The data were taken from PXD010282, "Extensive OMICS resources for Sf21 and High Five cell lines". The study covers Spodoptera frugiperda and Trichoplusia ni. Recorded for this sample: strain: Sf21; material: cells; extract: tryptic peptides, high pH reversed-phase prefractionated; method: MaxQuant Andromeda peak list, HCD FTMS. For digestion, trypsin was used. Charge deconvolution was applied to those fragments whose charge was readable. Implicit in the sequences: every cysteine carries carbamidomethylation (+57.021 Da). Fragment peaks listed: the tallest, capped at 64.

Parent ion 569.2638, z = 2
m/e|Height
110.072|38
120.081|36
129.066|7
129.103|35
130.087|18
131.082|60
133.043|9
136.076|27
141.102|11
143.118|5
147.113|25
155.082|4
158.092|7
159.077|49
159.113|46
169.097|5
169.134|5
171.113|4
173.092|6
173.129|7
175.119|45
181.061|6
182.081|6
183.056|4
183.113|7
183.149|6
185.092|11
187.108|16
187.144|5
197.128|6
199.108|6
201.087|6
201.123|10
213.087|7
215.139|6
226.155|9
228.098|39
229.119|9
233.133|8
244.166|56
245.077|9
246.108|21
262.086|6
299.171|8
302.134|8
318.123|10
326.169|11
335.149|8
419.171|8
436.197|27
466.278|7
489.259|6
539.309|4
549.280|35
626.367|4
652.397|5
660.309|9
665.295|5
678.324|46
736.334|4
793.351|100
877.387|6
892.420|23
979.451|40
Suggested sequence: SASVDELTCR, probability 99%
Precursor mass error: -0.1 ppm | Peptide ends: one end was not made by the enzyme
Assignments:
* 131.082 = a2+
* 133.043 = C(cam) immonium
* 158.092 = y1-NH3+
* 159.077 = b2+
* 159.113 = int(SV-CO)
* 169.097 = int(SV-H2O)
* 175.119 = y1+
* 187.108 = int(SV)
* 187.144 = int(LT-CO)
* 197.128 = int(LT-H2O)
* 215.139 = int(LT)
* 228.098 = b3-H2O+
* 245.077 = int(DE)
* 246.108 = b3+
* 262.086 = int(TC)
* 302.134 = int(SVD)
* 318.123 = y2-NH3+
* 335.149 = y2+
* 419.171 = y3-NH3+
* 436.197 = y3+
* 549.280 = y4+
* 660.309 = y5-H2O+
* 678.324 = y5+
* 793.351 = y6+
* 892.420 = y7+
* 979.451 = y8+